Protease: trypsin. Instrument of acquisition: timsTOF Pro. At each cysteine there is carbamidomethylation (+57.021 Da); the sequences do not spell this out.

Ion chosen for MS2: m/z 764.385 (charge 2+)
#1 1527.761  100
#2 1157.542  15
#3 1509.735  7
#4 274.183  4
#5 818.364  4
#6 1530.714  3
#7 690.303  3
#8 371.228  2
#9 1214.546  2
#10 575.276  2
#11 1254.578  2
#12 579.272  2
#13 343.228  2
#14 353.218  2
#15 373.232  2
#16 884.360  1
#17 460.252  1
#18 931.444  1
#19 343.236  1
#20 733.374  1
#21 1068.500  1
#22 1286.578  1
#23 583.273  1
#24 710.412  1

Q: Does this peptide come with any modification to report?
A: No reportable modification.

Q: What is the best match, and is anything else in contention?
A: KIEPELQDDADVR, probability 99%

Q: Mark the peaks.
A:
mz,ion
274.183,y2
343.236,a3
353.218,b3-H2O
371.228,b3
460.252,y4
575.276,y5
579.272,y10²⁺
583.273,int(PELQD)
690.303,y6
710.412,b6
818.364,y7
931.444,y8
1068.500,b9
1157.542,y10
1254.578,b11
1286.578,y11
1527.761,prec